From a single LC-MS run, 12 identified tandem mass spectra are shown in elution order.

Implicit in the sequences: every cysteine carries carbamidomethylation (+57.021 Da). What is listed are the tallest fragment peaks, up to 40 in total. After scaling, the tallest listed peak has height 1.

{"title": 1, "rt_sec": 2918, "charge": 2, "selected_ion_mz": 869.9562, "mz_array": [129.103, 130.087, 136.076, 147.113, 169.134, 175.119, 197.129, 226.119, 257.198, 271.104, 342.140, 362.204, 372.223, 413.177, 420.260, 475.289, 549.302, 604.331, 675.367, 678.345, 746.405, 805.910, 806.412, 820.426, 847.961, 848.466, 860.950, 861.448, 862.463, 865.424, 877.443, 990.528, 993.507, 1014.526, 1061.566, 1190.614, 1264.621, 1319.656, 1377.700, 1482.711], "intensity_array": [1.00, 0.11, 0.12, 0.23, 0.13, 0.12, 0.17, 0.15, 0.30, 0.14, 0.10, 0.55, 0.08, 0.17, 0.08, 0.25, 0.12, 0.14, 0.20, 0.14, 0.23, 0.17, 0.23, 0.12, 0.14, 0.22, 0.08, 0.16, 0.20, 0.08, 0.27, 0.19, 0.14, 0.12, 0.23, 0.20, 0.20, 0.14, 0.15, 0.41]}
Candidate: KKYEEALMAAEISQK 99%
Peaks accounted for: 147.113: y1; 362.204: y3; 475.289: y4; 604.331: y5; 675.367: y6; 746.405: y7; 877.443: y8; 990.528: y9; 1061.566: y10; 1190.614: y11; 1319.656: y12; 1482.711: y13; 805.910: y14^2; 257.198: b2; 420.260: b3; 549.302: b4; 678.345: b5; 862.463: b7; 993.507: b8; 1264.621: b11; 1377.700: b12; 129.103: y1-18; 130.087: y1-17; 860.950: precursor-18^2; 861.448: precursor-17^2; 136.076: imm Y; 806.412: y14^2 isotope

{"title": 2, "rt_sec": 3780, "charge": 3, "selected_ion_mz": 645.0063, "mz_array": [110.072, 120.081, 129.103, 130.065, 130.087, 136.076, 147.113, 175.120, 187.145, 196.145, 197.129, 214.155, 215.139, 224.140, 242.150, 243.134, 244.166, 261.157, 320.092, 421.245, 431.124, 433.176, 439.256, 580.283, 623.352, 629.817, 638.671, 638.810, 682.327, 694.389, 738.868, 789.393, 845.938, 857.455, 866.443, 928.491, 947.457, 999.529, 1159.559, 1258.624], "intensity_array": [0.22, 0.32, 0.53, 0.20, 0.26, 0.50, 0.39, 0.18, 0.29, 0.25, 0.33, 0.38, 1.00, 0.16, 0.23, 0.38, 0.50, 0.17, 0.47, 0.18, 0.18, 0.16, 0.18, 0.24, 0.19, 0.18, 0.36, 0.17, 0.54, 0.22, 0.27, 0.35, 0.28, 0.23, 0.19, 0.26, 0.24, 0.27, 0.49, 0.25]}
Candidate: QLLTLSSELSQARDENK as its M+1 isotope 90%
Peaks accounted for: 147.113: y1; 261.157: y2; 947.457: y8; 638.810: y11^2; 682.327: y12^2; 738.868: y13^2; 789.393: y14^2; 845.938: y15^2; 242.150: b2; 129.103: y1-18; 130.087: y1-17; 224.140: b2-18; 439.256: b4-17; 214.155: a2; 638.671: precursor-18^3

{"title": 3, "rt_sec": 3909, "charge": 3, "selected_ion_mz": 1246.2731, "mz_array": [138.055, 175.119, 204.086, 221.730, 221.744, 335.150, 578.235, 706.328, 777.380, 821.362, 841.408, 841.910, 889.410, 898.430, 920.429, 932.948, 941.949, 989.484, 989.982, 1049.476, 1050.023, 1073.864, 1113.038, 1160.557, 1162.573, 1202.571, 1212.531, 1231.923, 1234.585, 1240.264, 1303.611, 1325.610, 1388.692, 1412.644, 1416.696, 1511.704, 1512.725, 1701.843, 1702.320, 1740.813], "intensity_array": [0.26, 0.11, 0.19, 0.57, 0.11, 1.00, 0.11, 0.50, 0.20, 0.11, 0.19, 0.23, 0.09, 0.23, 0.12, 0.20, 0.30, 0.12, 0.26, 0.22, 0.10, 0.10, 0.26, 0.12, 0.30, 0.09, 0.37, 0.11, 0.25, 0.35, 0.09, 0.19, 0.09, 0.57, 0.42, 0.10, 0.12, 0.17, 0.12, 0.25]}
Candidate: ATTEDRNTALETLHQNSITQVSIYEVDKQDCR as its M+1 isotope 90%
Peaks accounted for: 175.119: y1; 335.150: y2; 578.235: y4; 706.328: y5; 821.362: y6; 920.429: y7; 1049.476: y8; 1212.531: y9; 1325.610: y10; 1412.644: y11; 1511.704: y12; 1740.813: y14; 1160.557: y19^2; 1388.692: y23^2; 889.410: b8; 1202.571: b11; 1303.611: b12; 1416.696: b13; 777.380: b14^2; 841.408: b15^2; 898.430: b16^2; 941.949: b17^2; 1113.038: b20^2; 1162.573: b21^2; 932.948: b17-18^2; 989.484: b18-18^2; 989.982: b18-17^2; 1240.264: precursor-17^3; 841.910: b15^2 isotope

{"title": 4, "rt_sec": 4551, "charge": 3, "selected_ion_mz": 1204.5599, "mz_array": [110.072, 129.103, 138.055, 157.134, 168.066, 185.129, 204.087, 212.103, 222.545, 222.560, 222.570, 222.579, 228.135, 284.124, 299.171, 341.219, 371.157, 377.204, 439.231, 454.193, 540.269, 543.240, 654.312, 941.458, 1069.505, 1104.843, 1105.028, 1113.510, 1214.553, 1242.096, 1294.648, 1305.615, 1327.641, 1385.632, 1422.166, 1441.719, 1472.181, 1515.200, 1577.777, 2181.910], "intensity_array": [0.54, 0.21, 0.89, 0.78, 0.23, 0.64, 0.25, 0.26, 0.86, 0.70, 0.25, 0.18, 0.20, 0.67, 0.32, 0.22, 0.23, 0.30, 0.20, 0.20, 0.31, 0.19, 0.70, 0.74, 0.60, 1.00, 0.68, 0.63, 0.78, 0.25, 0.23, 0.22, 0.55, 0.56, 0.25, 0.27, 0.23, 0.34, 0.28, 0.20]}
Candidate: ALNPGESTACQSSVAGMEGSVHLITGDSSINYTEK as its M+1 isotope 90%
Peaks accounted for: 377.204: y3; 540.269: y4; 654.312: y5; 941.458: y8; 1113.510: y10; 1214.553: y11; 1327.641: y12; 1577.777: y14; 1069.505: y20^2; 1105.028: y21^2; 1305.615: y25^2; 1385.632: y26^2; 1515.200: y29^2; 1104.843: y32^3; 185.129: b2; 299.171: b3; 129.103: y1-18; 157.134: a2; 212.103: int NP; 228.135: int LN; 284.124: int PGE; 371.157: int PGES; 543.240: int PGESTA; 110.072: imm H

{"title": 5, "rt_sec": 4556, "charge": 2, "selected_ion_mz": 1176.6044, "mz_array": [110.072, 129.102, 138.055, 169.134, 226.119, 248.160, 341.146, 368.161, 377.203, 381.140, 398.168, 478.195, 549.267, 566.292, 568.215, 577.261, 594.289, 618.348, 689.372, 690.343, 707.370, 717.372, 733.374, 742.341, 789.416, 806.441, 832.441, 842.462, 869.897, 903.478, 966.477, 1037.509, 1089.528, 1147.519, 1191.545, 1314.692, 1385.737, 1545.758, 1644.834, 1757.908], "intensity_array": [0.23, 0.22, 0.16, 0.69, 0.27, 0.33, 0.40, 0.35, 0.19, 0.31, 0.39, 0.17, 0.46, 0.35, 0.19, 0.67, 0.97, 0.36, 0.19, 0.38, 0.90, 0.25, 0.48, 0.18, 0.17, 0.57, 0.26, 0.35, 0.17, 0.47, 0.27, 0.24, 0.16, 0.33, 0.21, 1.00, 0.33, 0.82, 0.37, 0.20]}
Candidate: (ac)-QGNGPVLVCAPSNIAVDQLTEK 90%
Peaks accounted for: 377.203: y3; 618.348: y5; 733.374: y6; 832.441: y7; 903.478: y8; 1314.692: y12; 1385.737: y13; 1545.758: y14; 1644.834: y15; 1757.908: y16; 129.102: y1-18

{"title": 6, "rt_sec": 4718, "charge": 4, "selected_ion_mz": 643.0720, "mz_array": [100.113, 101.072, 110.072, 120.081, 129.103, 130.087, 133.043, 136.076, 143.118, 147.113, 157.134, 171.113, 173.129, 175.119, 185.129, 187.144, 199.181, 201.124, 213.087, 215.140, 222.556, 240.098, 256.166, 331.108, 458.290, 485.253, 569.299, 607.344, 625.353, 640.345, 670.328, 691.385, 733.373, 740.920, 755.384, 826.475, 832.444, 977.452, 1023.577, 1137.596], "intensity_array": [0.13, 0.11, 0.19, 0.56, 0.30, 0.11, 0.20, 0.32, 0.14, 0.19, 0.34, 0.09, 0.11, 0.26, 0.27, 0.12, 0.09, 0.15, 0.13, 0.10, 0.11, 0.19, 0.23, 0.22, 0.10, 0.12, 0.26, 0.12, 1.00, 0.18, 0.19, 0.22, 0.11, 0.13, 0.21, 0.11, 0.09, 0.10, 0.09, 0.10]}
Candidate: AIALFTPDACGLSDPAHVESLQEK 90%
Peaks accounted for: 147.113: y1; 733.373: y6; 832.444: y7; 485.253: y8^2; 1137.596: y10; 569.299: y10^2; 670.328: y12^2; 755.384: y14^2; 185.129: b2; 256.166: b3; 129.103: y1-18; 130.087: y1-17; 157.134: a2; 101.072: imm Q; 110.072: imm H; 120.081: imm F; 133.043: imm C(cam)

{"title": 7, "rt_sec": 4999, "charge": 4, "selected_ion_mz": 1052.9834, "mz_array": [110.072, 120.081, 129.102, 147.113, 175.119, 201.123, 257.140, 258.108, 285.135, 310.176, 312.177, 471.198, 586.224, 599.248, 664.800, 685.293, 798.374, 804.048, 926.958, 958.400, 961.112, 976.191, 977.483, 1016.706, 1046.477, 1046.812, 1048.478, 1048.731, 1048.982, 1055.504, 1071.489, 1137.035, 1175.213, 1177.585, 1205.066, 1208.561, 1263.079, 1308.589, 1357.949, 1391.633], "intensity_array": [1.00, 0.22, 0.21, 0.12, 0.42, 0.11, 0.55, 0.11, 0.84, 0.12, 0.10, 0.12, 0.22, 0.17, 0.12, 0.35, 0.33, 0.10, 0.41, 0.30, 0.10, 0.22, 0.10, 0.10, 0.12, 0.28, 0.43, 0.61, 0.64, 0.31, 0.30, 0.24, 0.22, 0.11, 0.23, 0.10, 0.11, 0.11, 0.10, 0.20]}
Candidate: HFDADVLCLQEVQEDHYGAEIRPSLESLGYHCEYK as its M+1 isotope 85%; or HFDADVLCLQEVQ(deam)EDHYGAEIRPSLESLGYHCEYK 5%
Deamidation and a 13C precursor both add about 1 Da.
Peaks accounted for (first sequence): 147.113: y1; 310.176: y2; 599.248: y4; 1205.066: y20^2; 1046.477: y26^3; 1175.213: y29^3; 1308.589: y33^3; 285.135: b2; 471.198: b4; 586.224: b5; 685.293: b6; 798.374: b7; 958.400: b8; 1071.489: b9; 664.800: b11^2; 129.102: y1-18; 257.140: a2; 1048.478: precursor-17^4; 201.123: int SL; 258.108: int QE; 110.072: imm H; 120.081: imm F; 1046.812: y26^3 isotope; 1048.731: precursor-17^4 isotope; 1048.982: precursor-17^4 2nd isotope

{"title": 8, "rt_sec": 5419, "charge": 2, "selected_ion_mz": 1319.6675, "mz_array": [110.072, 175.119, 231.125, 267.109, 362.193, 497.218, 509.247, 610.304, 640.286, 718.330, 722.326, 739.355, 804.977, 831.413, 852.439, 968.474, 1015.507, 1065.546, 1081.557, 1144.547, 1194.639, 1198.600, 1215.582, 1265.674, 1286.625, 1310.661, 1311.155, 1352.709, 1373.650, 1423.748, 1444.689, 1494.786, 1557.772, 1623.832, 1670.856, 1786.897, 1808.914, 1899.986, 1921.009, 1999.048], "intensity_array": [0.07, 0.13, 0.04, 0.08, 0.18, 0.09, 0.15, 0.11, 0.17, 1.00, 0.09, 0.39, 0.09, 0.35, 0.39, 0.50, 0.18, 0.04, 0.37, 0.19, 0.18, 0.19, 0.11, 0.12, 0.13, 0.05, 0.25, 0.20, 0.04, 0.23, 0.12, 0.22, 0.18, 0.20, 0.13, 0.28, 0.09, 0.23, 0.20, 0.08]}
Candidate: NKHEMVIYEAASAIIHLPNCTAR 99%
Peaks accounted for: 175.119: y1; 718.330: y6; 831.413: y7; 968.474: y8; 1081.557: y9; 1194.639: y10; 1265.674: y11; 1352.709: y12; 1423.748: y13; 1494.786: y14; 1623.832: y15; 1786.897: y16; 1899.986: y17; 1999.048: y18; 1065.546: y19^2; 1198.600: y21^2; 509.247: b4; 640.286: b5; 739.355: b6; 852.439: b7; 1015.507: b8; 1144.547: b9; 1215.582: b10; 1286.625: b11; 1373.650: b12; 1444.689: b13; 1557.772: b14; 1670.856: b15; 1921.009: b17; 362.193: b3-18; 722.326: b6-17; 1310.661: precursor-18^2; 1311.155: precursor-17^2; 267.109: int HE; 497.218: int HEMV; 110.072: imm H

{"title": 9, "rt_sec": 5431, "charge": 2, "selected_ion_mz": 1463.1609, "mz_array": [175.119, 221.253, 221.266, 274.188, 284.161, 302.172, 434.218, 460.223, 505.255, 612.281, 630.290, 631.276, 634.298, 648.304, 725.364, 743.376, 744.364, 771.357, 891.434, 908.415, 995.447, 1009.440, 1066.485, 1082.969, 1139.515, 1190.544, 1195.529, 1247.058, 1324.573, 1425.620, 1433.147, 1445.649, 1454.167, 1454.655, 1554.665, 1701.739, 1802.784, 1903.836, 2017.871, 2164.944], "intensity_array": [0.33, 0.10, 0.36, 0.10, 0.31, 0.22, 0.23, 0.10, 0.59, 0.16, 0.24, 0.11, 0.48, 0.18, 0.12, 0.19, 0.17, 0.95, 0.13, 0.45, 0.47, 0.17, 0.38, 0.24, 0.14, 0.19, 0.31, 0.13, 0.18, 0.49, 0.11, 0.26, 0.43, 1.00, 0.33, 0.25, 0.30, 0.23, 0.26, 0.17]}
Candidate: STLMNTLFNTTFETEEASHHEACVR 99%
Peaks accounted for: 175.119: y1; 274.188: y2; 434.218: y3; 505.255: y4; 634.298: y5; 771.357: y6; 908.415: y7; 995.447: y8; 1066.485: y9; 1195.529: y10; 1324.573: y11; 1425.620: y12; 1554.665: y13; 1701.739: y14; 1802.784: y15; 1903.836: y16; 1009.440: y17^2; 2164.944: y18; 1082.969: y18^2; 1139.515: y19^2; 1247.058: y21^2; 302.172: b3; 648.304: b6; 284.161: b3-18; 630.290: b6-18; 631.276: b6-17; 743.376: b7-18; 744.364: b7-17; 891.434: b8-17; 1454.167: precursor-18^2; 1454.655: precursor-17^2; 460.223: int TLMN

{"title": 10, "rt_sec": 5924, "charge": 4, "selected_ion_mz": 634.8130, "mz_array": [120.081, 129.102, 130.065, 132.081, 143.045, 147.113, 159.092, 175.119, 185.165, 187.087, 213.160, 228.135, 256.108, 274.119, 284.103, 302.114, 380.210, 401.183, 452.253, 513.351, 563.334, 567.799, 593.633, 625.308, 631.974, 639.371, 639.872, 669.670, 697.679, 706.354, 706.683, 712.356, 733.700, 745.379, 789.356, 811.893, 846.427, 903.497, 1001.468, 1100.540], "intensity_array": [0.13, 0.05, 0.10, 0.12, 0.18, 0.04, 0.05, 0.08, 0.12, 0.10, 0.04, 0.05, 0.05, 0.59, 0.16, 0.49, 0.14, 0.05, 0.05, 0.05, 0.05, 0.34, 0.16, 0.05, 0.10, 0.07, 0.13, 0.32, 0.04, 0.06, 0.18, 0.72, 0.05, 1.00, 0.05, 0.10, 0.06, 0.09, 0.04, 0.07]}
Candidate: DWVQLDRPFEDFIDRETTPR as its M+1 isotope 90%
Peaks accounted for: 175.119: y1; 380.210: y6^2; 567.799: y9^2; 625.308: y10^2; 811.893: y13^2; 593.633: y14^3; 631.974: y15^3; 669.670: y16^3; 712.356: y17^3; 745.379: y18^3; 302.114: b2; 401.183: b3; 284.103: b2-18; 274.119: a2; 228.135: int VQ; 120.081: imm F; 159.092: imm W

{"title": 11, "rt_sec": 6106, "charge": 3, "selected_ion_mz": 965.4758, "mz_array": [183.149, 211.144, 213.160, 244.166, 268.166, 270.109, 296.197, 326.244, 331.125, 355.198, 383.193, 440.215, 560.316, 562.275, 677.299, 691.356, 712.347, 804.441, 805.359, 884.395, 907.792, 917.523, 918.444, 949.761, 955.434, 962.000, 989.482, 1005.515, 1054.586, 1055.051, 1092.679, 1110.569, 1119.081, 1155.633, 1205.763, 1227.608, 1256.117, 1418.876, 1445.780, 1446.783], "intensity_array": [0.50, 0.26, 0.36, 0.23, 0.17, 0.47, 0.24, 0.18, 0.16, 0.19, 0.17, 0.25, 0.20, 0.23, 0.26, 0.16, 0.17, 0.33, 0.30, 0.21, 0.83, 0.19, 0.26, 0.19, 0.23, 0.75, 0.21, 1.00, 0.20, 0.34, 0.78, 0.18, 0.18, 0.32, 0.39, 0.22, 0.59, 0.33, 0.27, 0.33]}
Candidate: GDPLGGCQVSPEGYAHLTHLLMGLASGR as its M+1 isotope 90%
Peaks accounted for: 560.316: y6; 691.356: y7; 804.441: y8; 917.523: y9; 1054.586: y10; 1155.633: y11; 962.000: y18^2; 1005.515: y19^2; 1055.051: y20^2; 1119.081: y21^2; 1227.608: y23^2; 1256.117: y24^2; 907.792: y26^3; 270.109: b3; 383.193: b4; 440.215: b5; 884.395: b9; 1110.569: y21-17^2; 355.198: a4; 183.149: int PL-28; 211.144: int PL; 268.166: int PLG

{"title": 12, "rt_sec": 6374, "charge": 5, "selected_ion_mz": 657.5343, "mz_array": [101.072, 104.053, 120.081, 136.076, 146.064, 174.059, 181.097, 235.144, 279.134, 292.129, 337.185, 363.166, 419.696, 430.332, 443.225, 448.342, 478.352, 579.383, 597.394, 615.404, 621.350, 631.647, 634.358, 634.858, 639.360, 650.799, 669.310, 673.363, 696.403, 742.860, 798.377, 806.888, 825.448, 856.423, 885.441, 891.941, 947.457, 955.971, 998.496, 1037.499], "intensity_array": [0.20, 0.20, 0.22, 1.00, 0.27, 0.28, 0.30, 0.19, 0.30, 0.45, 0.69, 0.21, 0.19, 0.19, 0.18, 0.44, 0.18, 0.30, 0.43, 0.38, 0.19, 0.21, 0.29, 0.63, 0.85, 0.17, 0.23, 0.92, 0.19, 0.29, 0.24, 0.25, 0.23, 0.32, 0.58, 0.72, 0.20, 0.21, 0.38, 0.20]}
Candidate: (ac)-MEGAKPTLQLVYQAVQALYHDPDPSGKER 90%
Peaks accounted for: 673.363: y6; 337.185: y6^2; 885.441: y8; 443.225: y8^2; 650.799: y11^2; 742.860: y13^2; 806.888: y14^2; 856.423: y15^2; 891.941: y16^2; 955.971: y17^2; 1037.499: y18^2; 174.059: b1; 998.496: b9; 798.377: y14-17^2; 947.457: y17-17^2; 146.064: a1; 292.129: int YQ; 363.166: int YQA; 101.072: imm Q; 104.053: imm M; 136.076: imm Y

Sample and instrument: organism=Homo sapiens. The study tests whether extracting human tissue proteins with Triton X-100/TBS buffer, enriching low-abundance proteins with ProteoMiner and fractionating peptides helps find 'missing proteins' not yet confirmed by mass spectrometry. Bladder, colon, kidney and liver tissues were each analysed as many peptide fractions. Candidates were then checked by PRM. Cleavage enzyme: trypsin. Frag. method: HCD.